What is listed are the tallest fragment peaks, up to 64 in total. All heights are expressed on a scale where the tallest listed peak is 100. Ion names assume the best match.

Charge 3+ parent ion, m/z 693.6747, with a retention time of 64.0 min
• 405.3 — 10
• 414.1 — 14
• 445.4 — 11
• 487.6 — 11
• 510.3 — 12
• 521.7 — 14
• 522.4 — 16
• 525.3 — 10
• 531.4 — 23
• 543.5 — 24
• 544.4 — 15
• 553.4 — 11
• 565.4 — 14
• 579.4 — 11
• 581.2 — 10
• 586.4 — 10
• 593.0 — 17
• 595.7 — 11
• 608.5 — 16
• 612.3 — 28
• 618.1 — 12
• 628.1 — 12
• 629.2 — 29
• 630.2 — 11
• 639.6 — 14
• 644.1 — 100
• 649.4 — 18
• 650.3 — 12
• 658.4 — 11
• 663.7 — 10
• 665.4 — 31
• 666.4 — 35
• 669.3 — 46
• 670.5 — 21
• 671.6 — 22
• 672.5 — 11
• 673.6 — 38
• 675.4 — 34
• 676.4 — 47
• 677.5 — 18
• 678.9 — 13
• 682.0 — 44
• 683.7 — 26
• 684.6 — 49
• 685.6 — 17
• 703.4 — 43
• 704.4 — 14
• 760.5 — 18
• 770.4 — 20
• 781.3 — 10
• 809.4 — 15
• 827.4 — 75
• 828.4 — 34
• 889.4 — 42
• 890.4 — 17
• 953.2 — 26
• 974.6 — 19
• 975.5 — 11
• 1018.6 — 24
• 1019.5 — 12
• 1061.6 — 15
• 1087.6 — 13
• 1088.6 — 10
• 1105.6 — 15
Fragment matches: y4 at 525.3; y10²⁺ at 531.4; b3 at 543.5; b8²⁺ at 553.4; y5 at 612.3; y6 at 669.3; y6 13C at 670.5; b4 at 703.4; b4 13C at 704.4; b5 at 760.5; y7 at 770.4; y8 at 827.4; y8 13C at 828.4; b6 at 889.4; b6 13C at 890.4; b16²⁺ at 953.2; y9 at 974.6; y9 13C at 975.5; b7 at 1018.6; b7 13C at 1019.5; y10 at 1061.6; b8 at 1105.6
Proposed peptide: [TMT6plex]-VTLC[Carbamidomethyl]GEESFGTGSNHVR
Confidence in the match: secure, 99%
Mods: a TMT 6/10/11-plex tag on the N-terminus and carbamidomethylation on C4; Calculated monoisotopic mass: 2078.0054 Da; Precursor error: -1.5 ppm; Explained intensity: 39%; Bonds covered: 12 of 16; Protein: phosphoglucomutase (alpha-D-glucose-1,6-bisphosphate-dependent) (Synpcc7942_0156, Q31RY1); Location: 358-374; Organism: Synechococcus elongatus

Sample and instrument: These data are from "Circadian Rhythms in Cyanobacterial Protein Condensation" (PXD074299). The sample analysed here came from Synechococcus elongatus PCC 7942 = FACHB-805. Sample conditions: strain: PCC 7942; time: dawn; extract: soluble supernatant fraction. Proteins were cut into peptides with trypsin. MS instrument: Orbitrap Fusion Lumos | fragmentation: CID. MS2 resolution: low (0.5 m/z tolerance).